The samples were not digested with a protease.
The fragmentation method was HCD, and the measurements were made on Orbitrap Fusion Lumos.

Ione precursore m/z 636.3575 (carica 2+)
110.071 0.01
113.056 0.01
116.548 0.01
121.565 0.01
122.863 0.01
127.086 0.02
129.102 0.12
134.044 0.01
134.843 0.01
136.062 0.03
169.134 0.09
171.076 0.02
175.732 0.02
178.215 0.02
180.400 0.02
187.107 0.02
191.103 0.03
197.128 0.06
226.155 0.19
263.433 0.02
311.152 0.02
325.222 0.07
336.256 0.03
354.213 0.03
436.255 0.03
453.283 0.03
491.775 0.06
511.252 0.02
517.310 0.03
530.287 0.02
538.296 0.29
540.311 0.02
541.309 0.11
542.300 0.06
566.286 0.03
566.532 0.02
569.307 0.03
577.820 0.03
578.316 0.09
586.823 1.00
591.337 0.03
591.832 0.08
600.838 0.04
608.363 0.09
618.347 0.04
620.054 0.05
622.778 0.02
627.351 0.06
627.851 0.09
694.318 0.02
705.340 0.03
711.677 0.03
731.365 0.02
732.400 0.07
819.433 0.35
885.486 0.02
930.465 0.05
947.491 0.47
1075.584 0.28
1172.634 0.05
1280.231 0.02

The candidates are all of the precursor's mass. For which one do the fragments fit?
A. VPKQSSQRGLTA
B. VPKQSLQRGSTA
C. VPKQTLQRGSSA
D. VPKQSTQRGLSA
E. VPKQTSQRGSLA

Best fit: A
Ion matches (b and y): 16 for A, 14 for B, 10 for C, 13 for D and 11 for E.

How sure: 0.99
Peak annotations: a2 169.134; y2 191.103; b2 197.128; int PK 226.155; b3 325.222; int PKQ 354.213; b4-NH3 436.255; b4 453.283; y5 517.310; y10^2 538.296; b5 540.311; b10^2 541.309; y11-H2O^2 577.820; y11^2 586.823; b11^2 591.832; b6 627.351; y7 732.400; y8 819.433; y9-NH3 930.465; y9 947.491; y10 1075.584; y11 1172.634